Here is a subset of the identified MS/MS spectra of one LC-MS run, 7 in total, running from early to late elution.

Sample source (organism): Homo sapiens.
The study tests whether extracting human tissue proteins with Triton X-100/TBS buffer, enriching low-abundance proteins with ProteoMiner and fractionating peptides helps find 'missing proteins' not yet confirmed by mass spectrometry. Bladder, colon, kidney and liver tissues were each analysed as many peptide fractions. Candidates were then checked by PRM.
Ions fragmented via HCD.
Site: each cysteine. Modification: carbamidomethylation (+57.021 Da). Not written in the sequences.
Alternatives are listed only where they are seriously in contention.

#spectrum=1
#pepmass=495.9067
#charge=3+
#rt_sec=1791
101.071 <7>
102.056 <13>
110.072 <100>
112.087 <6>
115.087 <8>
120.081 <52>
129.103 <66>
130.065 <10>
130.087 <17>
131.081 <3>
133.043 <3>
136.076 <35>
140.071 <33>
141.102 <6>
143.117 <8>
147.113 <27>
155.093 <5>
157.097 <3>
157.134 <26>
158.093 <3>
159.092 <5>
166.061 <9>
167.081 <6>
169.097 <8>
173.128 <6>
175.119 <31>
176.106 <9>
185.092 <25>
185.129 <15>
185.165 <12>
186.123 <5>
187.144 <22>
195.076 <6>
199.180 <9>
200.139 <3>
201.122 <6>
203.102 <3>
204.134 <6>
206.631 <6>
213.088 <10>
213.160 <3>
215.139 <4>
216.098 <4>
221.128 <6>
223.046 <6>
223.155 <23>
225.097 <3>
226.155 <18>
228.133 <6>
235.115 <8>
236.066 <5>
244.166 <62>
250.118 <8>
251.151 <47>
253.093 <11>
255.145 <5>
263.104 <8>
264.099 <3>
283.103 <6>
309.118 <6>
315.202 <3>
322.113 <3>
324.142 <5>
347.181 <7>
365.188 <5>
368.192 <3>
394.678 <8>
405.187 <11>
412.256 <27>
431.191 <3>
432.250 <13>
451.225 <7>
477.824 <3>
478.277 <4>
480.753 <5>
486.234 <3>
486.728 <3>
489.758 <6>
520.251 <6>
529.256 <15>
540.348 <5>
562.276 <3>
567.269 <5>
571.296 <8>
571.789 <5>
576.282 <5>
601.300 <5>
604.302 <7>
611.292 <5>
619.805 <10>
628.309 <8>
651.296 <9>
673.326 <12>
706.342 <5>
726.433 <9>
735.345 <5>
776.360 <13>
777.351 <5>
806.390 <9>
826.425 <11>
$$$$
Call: ETNYDHWKPAPK (confidence 0.90)
Molecular formula: C68H96N18O20; Precursor mass error: -4.4 ppm; Backbone bonds with an ion: 10 of 11
Ion assignments:
mz,ion
102.056,a1
110.072,imm(H)
129.103,y1-H2O
130.087,y1-NH3
136.076,imm(Y)
147.113,y1
159.092,imm(W)
203.102,a2
206.631,y4^2
213.088,b2-H2O
226.155,y2-H2O
244.166,y2
315.202,y3
412.256,y4
432.250,y7^2
480.753,y8-H2O^2
489.758,y8^2
540.348,y5
567.269,int. DHWK
571.296,y9^2
619.805,y10-NH3^2
628.309,y10^2
726.433,y6

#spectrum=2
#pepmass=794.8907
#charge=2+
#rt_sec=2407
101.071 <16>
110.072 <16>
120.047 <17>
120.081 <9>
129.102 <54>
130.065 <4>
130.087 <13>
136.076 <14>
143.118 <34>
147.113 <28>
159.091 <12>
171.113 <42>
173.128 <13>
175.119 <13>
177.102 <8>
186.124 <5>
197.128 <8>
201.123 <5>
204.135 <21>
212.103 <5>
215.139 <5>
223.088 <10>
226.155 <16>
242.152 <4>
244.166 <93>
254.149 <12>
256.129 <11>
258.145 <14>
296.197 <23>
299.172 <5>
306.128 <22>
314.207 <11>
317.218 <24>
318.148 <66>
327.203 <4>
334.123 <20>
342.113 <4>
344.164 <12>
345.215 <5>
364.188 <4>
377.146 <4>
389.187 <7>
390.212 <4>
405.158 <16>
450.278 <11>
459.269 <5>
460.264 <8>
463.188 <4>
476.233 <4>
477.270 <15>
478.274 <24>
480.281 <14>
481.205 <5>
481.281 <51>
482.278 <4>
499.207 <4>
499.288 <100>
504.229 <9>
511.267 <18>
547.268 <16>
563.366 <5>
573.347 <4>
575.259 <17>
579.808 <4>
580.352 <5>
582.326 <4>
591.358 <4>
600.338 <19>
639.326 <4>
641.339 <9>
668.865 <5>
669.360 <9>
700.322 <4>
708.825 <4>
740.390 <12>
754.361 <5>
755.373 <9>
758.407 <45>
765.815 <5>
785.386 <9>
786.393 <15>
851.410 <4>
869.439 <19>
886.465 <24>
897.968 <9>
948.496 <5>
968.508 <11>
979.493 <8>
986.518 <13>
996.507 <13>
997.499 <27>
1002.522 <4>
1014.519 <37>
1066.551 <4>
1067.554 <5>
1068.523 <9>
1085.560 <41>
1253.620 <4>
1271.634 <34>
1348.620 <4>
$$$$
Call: GLM(+15.99)WAQQGTTPGTPK (confidence 0.99)
Molecular formula: C69H109N19O22S; Precursor mass error: -2.9 ppm; Backbone bonds with an ion: 11 of 14
Ion assignments:
mz,ion
101.071,imm(Q)
129.102,y1-H2O
130.087,y1-NH3
143.118,a2
147.113,y1
159.091,imm(W)
171.113,b2
226.155,y2-H2O
244.166,y2
254.149,b3-CH4SO
256.129,int. TPG
306.128,int. M(+15.99)W-CO
318.148,b3
327.203,y3-H2O
334.123,int. M(+15.99)W
345.215,y3
405.158,int. M(+15.99)WA
476.233,a4
481.281,y5-H2O
499.288,y5
504.229,b4
511.267,b5-CH4SO
547.268,a5
575.259,b5
582.326,y6-H2O
600.338,y6
639.326,b6-CH4SO
740.390,y8-H2O
758.407,y8
869.439,y9-NH3
886.465,y9
996.507,y10-H2O
997.499,y10-NH3
1014.519,y10
1067.554,y11-H2O
1068.523,y11-NH3
1085.560,y11
1253.620,y12-H2O
1271.634,y12

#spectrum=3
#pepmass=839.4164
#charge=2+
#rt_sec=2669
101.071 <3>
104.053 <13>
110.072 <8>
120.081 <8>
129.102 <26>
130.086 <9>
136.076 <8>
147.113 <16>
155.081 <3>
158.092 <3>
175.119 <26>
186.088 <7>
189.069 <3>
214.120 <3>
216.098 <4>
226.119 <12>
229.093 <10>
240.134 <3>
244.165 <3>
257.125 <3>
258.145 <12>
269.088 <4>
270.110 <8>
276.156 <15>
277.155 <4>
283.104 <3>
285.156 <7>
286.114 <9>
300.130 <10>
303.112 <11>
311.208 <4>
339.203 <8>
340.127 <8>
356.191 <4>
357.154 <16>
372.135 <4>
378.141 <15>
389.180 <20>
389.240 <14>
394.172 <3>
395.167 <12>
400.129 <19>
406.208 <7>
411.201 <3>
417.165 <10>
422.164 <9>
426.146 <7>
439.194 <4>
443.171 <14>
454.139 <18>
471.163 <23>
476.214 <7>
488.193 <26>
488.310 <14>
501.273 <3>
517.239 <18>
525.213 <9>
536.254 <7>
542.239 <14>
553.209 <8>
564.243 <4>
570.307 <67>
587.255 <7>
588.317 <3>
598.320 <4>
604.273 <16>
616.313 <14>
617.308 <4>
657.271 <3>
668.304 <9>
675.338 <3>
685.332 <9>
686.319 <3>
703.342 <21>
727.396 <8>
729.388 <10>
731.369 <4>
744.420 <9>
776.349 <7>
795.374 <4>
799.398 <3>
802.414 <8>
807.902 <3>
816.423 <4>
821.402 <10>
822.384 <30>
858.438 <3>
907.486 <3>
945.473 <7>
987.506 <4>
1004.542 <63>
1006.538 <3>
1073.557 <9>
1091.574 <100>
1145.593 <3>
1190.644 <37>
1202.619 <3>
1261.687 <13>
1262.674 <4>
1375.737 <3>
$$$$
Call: MGNNAVSPYQQVIEK (confidence 0.99)
Molecular formula: C72H116N20O24S; Precursor mass error: -0.6 ppm; Backbone bonds with an ion: 12 of 14
Ion assignments:
mz,ion
101.071,imm(Q)
104.053,imm(M)
129.102,y1-H2O
130.086,y1-NH3
136.076,imm(Y)
147.113,y1
158.092,int. NA-CO
186.088,int. NA
189.069,b2
229.093,int. NN
257.125,int. QQ
258.145,y2-H2O
276.156,y2
285.156,int. NAV
286.114,int. GNN
300.130,int. NNA
303.112,b3
356.191,int. QQV
357.154,int. GNNA
389.180,int. PYQ
389.240,y3
400.129,b4-NH3
471.163,b5-NH3
476.214,int. SPYQ
488.193,b5
488.310,y4
517.239,int. PYQQ
587.255,b6
616.313,int. PYQQV
657.271,b7-NH3
727.396,y6-NH3
744.420,y6
907.486,y7
987.506,y8-NH3
1004.542,y8
1073.557,y9-H2O
1091.574,y9
1190.644,y10
1261.687,y11
1375.737,y12

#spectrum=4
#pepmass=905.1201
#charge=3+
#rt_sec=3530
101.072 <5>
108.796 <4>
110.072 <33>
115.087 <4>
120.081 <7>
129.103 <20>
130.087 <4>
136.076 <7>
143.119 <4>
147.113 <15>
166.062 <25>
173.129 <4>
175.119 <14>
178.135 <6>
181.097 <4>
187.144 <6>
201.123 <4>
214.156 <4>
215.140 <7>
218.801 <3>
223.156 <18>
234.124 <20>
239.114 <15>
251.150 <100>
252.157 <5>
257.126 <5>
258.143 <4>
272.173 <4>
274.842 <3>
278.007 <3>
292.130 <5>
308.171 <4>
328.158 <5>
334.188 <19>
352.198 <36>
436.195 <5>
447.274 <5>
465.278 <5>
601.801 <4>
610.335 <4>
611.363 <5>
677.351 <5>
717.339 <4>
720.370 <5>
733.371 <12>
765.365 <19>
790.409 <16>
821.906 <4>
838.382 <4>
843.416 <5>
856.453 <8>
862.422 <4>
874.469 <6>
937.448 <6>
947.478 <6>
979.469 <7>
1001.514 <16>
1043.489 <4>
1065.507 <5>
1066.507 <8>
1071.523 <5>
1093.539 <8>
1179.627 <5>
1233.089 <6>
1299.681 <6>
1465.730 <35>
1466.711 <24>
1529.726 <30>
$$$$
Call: LHTIYQSVELPETHQM(+15.99)LLQTCR (confidence 0.99)
Molecular formula: C117H189N33O37S2; Precursor mass error: +0.8 ppm; Backbone bonds with an ion: 14 of 21
Ion assignments:
mz,ion
101.072,imm(Q)
110.072,imm(H)
136.076,imm(Y)
175.119,y1
187.144,int. TI-CO
215.140,int. TI
223.156,a2
239.114,int. HT
251.150,b2
292.130,int. YQ
334.188,b3-H2O
352.198,b3
436.195,y3
447.274,b4-H2O
465.278,b4
601.801,y9^2
610.335,b5-H2O
677.351,y5
765.365,y12^2
790.409,y6
821.906,y13^2
937.448,y7
947.478,y16-CH4SO^2
979.469,y16^2
1001.514,y8-CH4SO
1043.489,y17^2
1065.507,y8
1465.730,y12-CH4SO
1529.726,y12

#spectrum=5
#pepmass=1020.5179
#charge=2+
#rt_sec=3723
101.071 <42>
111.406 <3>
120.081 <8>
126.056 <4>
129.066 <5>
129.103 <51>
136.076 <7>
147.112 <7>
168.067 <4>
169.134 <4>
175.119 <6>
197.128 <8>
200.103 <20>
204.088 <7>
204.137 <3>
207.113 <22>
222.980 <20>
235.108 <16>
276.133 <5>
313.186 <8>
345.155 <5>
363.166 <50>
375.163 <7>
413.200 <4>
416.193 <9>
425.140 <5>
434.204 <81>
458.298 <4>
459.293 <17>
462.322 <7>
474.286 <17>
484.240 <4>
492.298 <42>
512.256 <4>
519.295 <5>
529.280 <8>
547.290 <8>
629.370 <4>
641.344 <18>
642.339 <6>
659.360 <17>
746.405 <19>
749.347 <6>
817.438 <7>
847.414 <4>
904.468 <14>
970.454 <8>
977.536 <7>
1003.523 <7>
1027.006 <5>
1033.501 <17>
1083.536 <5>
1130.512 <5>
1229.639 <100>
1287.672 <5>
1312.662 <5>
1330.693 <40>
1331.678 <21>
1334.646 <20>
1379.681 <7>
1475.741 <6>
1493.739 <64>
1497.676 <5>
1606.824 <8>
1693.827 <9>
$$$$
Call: SFQAIYTPVESAGTEAQIK (confidence 0.99)
Molecular formula: C91H142N22O31; Precursor mass error: +0.1 ppm; Backbone bonds with an ion: 12 of 18
Ion assignments:
mz,ion
101.071,imm(Q)
120.081,imm(F)
129.066,int. AG
129.103,y1-H2O
136.076,imm(Y)
147.112,y1
169.134,int. PV-CO
197.128,int. PV
200.103,int. QA
207.113,a2
235.108,b2
276.133,int. FQ
313.186,int. QAI
345.155,b3-H2O
363.166,b3
413.200,int. PVES
416.193,b4-H2O
434.204,b4
459.293,y4
484.240,int. PVESA
519.295,a5
529.280,b5-H2O
547.290,b5
746.405,y7
817.438,y8
904.468,y9
1033.501,y10
1229.639,y12
1312.662,y13-H2O
1330.693,y13
1334.646,b13-NH3
1475.741,y14-H2O
1493.739,y14
1606.824,y15

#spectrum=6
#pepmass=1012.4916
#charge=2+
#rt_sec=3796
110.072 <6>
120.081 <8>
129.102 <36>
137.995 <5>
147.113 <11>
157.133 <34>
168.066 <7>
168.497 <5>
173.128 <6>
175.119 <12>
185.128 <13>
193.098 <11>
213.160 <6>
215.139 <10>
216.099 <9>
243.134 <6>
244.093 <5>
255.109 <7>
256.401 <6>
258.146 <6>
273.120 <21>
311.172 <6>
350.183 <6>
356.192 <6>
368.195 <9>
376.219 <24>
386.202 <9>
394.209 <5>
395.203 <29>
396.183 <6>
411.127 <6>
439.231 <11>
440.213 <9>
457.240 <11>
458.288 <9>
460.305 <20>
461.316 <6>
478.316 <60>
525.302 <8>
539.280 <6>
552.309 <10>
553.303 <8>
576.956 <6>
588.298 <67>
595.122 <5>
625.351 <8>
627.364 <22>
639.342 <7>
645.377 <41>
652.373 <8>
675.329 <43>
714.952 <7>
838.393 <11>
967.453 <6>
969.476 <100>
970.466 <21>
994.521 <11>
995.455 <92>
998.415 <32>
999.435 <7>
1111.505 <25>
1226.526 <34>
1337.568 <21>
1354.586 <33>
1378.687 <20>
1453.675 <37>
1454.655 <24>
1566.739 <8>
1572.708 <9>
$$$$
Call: AIGNTLVQDICYSPDTQK as its M+1 isotope (confidence 0.90)
Molecular formula: C86H139N23O31S; Backbone bonds with an ion: 13 of 17
Ion assignments:
mz,ion
129.102,y1-H2O
147.113,y1
157.133,a2
185.128,b2
255.109,int. GNT-H2O
258.146,y2-NH3
273.120,int. GNT
356.192,b4
376.219,y3
386.202,int. IGNT
439.231,b5-H2O
440.213,b5-NH3
457.240,b5
552.309,b6-H2O
553.303,b6-NH3
588.298,y5
675.329,y6
838.393,y7
998.415,y8
1111.505,y9
1226.526,y10
1337.568,y11-NH3
1354.586,y11
1453.675,y12
1566.739,y13

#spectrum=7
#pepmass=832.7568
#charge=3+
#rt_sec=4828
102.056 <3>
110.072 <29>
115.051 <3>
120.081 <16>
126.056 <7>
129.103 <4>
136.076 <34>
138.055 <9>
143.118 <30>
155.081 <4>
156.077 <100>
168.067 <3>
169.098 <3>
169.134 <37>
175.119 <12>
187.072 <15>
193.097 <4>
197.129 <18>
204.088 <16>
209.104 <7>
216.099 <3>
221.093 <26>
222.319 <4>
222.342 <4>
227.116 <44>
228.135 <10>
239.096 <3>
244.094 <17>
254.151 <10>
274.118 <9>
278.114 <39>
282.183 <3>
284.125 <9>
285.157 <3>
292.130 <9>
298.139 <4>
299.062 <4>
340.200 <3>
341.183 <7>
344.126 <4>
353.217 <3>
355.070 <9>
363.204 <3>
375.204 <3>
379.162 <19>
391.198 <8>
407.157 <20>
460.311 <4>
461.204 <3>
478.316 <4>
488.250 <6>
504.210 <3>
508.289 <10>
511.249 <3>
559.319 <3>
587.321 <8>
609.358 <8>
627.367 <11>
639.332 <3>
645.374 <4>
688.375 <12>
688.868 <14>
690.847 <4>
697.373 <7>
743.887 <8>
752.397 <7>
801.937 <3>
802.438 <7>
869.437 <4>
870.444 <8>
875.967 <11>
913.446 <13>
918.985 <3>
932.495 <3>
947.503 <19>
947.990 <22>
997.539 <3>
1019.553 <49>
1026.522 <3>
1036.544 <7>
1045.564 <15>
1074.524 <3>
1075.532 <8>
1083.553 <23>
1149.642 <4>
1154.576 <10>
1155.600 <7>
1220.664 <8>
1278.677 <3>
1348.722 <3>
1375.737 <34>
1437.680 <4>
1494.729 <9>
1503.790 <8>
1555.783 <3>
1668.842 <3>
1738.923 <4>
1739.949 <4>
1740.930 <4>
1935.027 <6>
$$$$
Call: YGGEPVGSFVQPCLRPLMPAIAH (confidence 0.99)
Molecular formula: C113H174N30O30S2; Precursor mass error: +1.3 ppm; Backbone bonds with an ion: 15 of 22
Ion assignments:
mz,ion
102.056,imm(E)
110.072,imm(H)
115.051,int. GG
120.081,imm(F)
136.076,imm(Y)
156.077,y1
169.098,int. PA
169.134,int. PV-CO
187.072,int. GE
193.097,a2
197.129,int. PV
209.104,y2-H2O
221.093,b2
227.116,y2
228.135,int. VQ
244.094,int. GGE
254.151,int. PVG
274.118,int. GSF-H2O
278.114,b3
282.183,int. PAI
284.125,int. GEP
292.130,int. GSF
340.200,y3
341.183,int. PVGS
353.217,int. PAIA
375.204,int. FVQ
379.162,a4
391.198,int. VGSF
407.157,b4
488.250,int. PVGSF
504.210,b5
508.289,y5
587.321,int. PVGSFV
639.332,y6
688.375,y12^2
743.887,y13-NH3^2
752.397,y13^2
801.937,y14^2
918.985,y16^2
947.503,y17^2
1036.544,y19-H2O^2
1045.564,y19^2
1278.677,y11
1375.737,y12
1503.790,y13